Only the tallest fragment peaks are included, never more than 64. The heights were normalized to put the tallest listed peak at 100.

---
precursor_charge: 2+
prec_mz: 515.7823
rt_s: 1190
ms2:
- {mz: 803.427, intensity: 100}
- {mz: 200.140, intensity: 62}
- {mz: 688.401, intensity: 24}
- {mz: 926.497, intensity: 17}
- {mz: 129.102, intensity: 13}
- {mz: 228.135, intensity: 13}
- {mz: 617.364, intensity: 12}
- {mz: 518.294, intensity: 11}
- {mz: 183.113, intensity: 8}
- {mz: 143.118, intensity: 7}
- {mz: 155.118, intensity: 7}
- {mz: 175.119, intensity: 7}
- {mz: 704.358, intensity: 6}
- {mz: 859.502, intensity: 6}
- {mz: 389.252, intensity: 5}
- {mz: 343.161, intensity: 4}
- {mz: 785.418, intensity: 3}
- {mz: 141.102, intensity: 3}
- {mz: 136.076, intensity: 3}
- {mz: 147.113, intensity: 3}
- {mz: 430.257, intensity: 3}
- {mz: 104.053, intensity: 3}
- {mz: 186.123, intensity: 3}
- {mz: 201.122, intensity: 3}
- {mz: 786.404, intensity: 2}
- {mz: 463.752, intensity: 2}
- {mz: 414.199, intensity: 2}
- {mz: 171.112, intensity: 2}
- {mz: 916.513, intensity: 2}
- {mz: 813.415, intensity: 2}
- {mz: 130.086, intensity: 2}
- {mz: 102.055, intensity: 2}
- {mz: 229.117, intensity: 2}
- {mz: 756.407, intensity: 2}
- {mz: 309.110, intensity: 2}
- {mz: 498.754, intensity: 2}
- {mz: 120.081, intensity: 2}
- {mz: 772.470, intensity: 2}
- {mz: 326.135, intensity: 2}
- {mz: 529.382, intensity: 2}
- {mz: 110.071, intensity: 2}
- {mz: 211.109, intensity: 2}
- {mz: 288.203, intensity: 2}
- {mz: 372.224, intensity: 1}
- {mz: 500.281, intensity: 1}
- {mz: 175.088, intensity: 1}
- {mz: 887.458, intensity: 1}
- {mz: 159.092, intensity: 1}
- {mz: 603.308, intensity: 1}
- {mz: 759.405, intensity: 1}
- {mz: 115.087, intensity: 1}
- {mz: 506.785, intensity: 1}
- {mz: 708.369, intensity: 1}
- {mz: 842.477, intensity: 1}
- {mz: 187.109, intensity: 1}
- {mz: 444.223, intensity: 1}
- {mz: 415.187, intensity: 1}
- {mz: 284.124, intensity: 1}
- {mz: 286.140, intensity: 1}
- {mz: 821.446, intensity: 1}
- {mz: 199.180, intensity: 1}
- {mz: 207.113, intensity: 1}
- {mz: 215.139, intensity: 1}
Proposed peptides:
#1 NIDAVETIR - 99%
Elemental formula: C43H75N13O16
Monoisotopic mass: 1029.5455 Da
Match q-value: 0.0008
Source protein: Phosphoenolpyruvate synthase (ppsA, Q6LY97)
Location: 731-739
Peptide ends: one end was not made by the enzyme
Stretches of unproven order: none
Fragment matches: 102.055 is immonium E | 143.118 is internal AV-CO | 171.112 is internal AV | 175.119 is y1 | 200.140 is a2 | 201.122 is internal ID-CO | 211.109 is b2-NH3 | 215.139 is internal TI | 228.135 is b2 | 229.117 is internal ID | 286.140 is internal DAV | 288.203 is y2 | 326.135 is b3-NH3 | 343.161 is b3 | 372.224 is y3-NH3 | 389.252 is y3 | 414.199 is b4 | 415.187 is internal DAVE | 500.281 is y4-H2O | 518.294 is y4 | 617.364 is y5 | 688.401 is y6 | 785.418 is y7-H2O | 786.404 is y7-NH3 | 803.427 is y7 | 916.513 is y8

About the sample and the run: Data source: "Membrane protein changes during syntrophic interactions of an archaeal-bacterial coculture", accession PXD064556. Species in the dataset: Nitratidesulfovibrio vulgaris str. Hildenborough and Methanococcus maripaludis S2. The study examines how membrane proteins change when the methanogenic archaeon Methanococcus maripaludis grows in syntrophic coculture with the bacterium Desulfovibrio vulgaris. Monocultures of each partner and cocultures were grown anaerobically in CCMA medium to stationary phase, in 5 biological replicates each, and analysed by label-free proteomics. Recorded for this sample: treatment: monoculture; material: whole cells; medium: CCMA medium, anaerobic, 37 °C; time: stationary phase. The proteins underwent trypsin digestion. How were the spectra acquired? On Orbitrap Exploris 480, using HCD.